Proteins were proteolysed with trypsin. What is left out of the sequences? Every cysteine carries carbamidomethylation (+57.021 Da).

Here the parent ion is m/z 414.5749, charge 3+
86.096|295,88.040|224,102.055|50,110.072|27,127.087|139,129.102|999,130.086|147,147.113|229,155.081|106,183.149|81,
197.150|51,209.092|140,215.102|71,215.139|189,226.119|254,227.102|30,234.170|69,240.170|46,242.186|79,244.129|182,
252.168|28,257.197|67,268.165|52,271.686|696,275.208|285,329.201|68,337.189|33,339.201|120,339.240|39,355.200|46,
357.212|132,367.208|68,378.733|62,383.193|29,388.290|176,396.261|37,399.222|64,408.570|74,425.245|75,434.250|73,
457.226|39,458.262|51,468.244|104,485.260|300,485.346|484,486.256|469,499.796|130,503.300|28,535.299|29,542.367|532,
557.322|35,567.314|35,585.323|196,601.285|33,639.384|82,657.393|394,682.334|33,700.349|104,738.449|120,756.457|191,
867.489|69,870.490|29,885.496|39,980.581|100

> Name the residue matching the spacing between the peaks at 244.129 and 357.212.
They sit 113.083 apart, and that matches leucine or isoleucine (L/I) (residue mass 113.084).

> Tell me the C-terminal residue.
K = lysine.

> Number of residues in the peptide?
Residue count: 11.

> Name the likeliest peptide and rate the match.
DKLEVN[+0.9840]GPIKK
Probability correct: 99%
Runners-up: nothing close

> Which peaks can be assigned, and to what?
129.102,y1-H2O
271.686,y5(2+)
542.367,y5
485.346,y4
486.256,b4
657.393,y6
86.096,L/I immonium
275.208,y2
226.119,b2-H2O
147.113,y1
88.040,a1
585.323,b5
756.457,y7
244.129,b2
388.290,y3
130.086,y1-NH3
127.087,int GP-CO
357.212,b3
499.796,y9(2+)
339.201,b3-H2O
155.081,int GP
700.349,b6
468.244,b4-H2O
980.581,y9-H2O
242.186,int KL
408.570,parent-H2O(3+)
434.250,y8-H2O(2+)
215.102,int VN[+0.9840]
867.489,y8-H2O
329.201,y6(2+)
257.197,y2-H2O
378.733,y7(2+)
268.165,int GPI
458.262,a4
102.055,E immonium
457.226,int LEVN[+0.9840]
339.240,int PIK
885.496,y8
396.261,int GPIK
567.314,b5-H2O
682.334,b6-H2O
227.102,b2-NH3
383.193,int N[+0.9840]GPI